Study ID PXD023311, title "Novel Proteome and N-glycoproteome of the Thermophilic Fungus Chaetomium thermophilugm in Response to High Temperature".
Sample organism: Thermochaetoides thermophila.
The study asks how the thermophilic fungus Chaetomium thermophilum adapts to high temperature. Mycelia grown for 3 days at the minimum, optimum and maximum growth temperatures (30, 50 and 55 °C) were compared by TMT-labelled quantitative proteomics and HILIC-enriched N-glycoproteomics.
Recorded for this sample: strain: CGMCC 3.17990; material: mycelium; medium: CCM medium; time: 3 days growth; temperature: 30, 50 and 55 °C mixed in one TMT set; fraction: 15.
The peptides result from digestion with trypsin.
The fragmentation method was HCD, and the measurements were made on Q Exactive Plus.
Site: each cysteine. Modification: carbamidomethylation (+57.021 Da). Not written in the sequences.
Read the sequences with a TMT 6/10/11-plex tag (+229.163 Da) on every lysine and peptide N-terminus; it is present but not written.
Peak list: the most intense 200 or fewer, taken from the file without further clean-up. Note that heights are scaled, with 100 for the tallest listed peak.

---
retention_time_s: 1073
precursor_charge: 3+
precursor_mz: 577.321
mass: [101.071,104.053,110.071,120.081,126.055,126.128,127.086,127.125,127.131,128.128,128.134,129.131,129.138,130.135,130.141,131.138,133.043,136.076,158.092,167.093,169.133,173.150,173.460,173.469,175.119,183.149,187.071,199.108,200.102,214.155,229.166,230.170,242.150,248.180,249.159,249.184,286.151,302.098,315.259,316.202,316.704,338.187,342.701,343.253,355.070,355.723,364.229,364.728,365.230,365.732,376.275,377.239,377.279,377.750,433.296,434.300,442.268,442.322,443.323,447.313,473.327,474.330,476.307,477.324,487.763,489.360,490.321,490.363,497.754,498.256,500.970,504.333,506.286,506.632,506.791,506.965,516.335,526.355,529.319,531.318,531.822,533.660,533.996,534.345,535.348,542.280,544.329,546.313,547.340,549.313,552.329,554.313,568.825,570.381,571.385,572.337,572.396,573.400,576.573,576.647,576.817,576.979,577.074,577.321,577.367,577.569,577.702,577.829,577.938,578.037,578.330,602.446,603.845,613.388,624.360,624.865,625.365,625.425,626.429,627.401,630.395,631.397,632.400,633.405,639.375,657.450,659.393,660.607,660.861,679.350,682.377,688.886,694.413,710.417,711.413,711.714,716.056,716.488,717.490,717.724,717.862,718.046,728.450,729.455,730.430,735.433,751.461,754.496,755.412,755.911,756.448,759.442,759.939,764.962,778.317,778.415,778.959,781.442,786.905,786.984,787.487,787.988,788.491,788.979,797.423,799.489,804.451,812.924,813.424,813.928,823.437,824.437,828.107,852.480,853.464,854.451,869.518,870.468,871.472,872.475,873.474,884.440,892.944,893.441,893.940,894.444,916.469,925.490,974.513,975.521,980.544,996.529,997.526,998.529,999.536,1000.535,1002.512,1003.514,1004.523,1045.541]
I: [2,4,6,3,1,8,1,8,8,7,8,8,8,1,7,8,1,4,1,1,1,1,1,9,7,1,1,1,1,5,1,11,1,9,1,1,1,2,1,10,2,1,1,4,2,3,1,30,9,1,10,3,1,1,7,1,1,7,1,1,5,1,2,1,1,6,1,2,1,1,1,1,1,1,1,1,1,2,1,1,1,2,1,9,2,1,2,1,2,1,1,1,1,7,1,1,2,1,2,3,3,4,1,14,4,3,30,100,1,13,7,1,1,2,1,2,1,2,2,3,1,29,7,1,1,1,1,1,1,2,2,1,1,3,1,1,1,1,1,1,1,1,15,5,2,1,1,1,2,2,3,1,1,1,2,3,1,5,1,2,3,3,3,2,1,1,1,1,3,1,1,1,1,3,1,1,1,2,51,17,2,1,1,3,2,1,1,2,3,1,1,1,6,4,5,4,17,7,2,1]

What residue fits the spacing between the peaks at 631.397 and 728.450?
That is a gap of 97.053, so it matches proline (P) (residue mass 97.053).

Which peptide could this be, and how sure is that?
1. IVQGEDMPPTGK - very high

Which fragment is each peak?
376.275 -> y1; 433.296 -> y2; 534.345 -> y3; 631.397 -> y4; 316.202 -> y4++; 728.450 -> y5; 364.728 -> y5++; 974.513 -> y7; 487.763 -> y7++; 343.253 -> b1; 442.322 -> b2; 570.381 -> b3; 627.401 -> b4; 756.448 -> b5; 871.472 -> b6; 1002.512 -> b7; 516.335 -> y3-H2O; 613.388 -> y4-H2O; 355.723 -> y5-H2O++; 853.464 -> b6-H2O; 854.451 -> b6-NH3; 315.259 -> a1; 577.321 -> precursor+++; 187.071 -> int. GE; 199.108 -> int. PT; 302.098 -> int. GED; 101.071 -> immonium Q; 104.053 -> immonium M; 230.170 -> cleaved tag; 126.128 -> tag reporter; 127.125 -> tag reporter; 127.131 -> tag reporter; 128.128 -> tag reporter; 128.134 -> tag reporter; 129.131 -> tag reporter; 129.138 -> tag reporter; 130.135 -> tag reporter; 130.141 -> tag reporter; 131.138 -> tag reporter; 316.704 -> y4++ M+1; 365.230 -> y5++ M+1; 365.732 -> y5++ M+2; 377.279 -> y1 M+1; 434.300 -> y2 M+1; 443.323 -> b2 M+1; 535.348 -> y3 M+1; 571.385 -> b3 M+1; 632.400 -> y4 M+1; 633.405 -> y4 M+2; 729.455 -> y5 M+1; 872.475 -> b6 M+1; 873.474 -> b6 M+2; 975.521 -> y7 M+1; 1003.514 -> b7 M+1; 1004.523 -> b7 M+2
Another precursor seems to contribute: FVYAAAQR [z=2] - 175.119 -> y1; 476.307 -> b2; 679.350 -> y6; 778.415 -> y7; 781.442 -> b5; 852.480 -> b6; 980.544 -> b7